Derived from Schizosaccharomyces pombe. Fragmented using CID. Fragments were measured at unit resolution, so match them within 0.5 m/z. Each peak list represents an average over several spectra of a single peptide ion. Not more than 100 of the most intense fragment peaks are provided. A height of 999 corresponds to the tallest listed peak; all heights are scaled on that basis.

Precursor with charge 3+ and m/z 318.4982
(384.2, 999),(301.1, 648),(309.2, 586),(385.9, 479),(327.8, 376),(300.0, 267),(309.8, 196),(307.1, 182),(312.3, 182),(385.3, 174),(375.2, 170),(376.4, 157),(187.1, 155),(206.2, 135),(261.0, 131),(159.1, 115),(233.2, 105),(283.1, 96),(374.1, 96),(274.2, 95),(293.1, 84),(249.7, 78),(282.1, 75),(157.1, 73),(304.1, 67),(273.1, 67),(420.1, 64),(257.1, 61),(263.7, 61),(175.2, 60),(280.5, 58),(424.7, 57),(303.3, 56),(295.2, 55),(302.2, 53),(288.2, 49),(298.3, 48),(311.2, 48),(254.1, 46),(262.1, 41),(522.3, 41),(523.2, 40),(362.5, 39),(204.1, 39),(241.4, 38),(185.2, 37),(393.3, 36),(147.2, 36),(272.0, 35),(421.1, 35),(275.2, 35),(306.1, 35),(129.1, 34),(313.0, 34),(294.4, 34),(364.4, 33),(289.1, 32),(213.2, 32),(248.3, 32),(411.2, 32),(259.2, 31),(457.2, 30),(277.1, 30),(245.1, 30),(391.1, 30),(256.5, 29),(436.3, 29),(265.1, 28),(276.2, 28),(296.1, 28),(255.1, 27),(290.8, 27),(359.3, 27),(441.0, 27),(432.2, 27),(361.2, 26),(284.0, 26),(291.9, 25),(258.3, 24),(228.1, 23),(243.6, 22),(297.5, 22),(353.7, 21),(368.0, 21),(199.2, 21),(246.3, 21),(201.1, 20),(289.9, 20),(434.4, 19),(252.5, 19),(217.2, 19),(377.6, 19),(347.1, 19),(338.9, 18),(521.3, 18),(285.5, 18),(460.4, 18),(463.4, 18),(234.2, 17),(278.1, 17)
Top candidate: DALQDVHR - secure, 99%
Calculated mass: 952.4726 Da
Explained intensity: 26%
Backbone bonds with an ion: 3 of 7
Source protein: GTPase-activating protein (gap1, P33277)
Species: Schizosaccharomyces pombe
Residues the ladder does not order: D1-A2, Q4-V6, H7-R8
Marked peaks: 384.2 = y6^2, 327.8 = y5^2, 300.0 = b3, 312.3 = y2, 187.1 = b2, 159.1 = a2